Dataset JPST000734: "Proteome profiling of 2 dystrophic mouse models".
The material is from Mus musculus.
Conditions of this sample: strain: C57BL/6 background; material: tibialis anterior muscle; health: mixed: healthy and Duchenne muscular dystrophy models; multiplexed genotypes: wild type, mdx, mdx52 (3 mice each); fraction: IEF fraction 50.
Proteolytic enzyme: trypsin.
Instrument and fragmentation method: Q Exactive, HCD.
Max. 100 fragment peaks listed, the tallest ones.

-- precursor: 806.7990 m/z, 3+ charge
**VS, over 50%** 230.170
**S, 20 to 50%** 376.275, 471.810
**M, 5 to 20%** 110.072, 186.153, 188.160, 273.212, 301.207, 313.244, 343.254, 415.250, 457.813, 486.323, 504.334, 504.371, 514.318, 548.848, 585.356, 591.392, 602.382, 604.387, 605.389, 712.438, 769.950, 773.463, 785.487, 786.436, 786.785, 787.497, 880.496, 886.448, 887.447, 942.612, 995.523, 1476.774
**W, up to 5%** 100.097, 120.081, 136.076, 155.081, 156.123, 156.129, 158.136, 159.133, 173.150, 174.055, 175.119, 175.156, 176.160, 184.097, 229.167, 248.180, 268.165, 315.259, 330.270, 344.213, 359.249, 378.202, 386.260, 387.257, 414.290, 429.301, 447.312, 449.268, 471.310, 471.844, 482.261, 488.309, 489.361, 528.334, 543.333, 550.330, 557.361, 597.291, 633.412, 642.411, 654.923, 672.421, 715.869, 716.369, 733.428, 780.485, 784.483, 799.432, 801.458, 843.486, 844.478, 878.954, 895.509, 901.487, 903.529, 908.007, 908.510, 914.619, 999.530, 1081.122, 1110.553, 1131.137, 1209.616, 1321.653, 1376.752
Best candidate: [TMT6plex]-ANVAK[TMT6plex]PGLVDDFEK[Succinyl]K[TMT6plex] 0.90
Formula: C101[13C]12H183N22[15N]3O32
Precursor mass error: -0.9 ppm
Share of listed intensity explained: 60%
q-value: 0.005
Protein match: ATP synthase peripheral stalk subunit d, mitochondrial (Atp5pd, Q9DCX2)
Protein's organism: Mus musculus
Precursor neutral mass: 2417.375 Da
Labelled peaks: imm F at 120.081, internal-PG at 155.081, whole tag at 230.170, internal-PGL at 268.165, a1+ at 273.212, b1+ at 301.207, y1-NH3+ at 359.249, y1+ at 376.275, a2+ at 387.257, b2+ at 415.250, internal-AK[TMT6plex] at 429.301, b5++ at 471.810, internal-PGLVD at 482.261, a3+ at 486.323, b3+ at 514.318, b7++ at 548.848, a4+ at 557.361, b4+ at 585.356, internal-PGLVDD at 597.291, y2+ at 604.387, b8++ at 605.389, internal-NVAK[TMT6plex] at 642.411, b9++ at 654.923, b10++ at 712.438, y3+ at 733.428, b11++ at 769.950, b12++ at 843.486, y4+ at 880.496, b13++ at 908.007, y11-H2O++ at 908.510, a5+ at 914.619, b5+ at 942.612, y5+ at 995.523, y6+ at 1110.553, y7+ at 1209.616, y10+ at 1476.774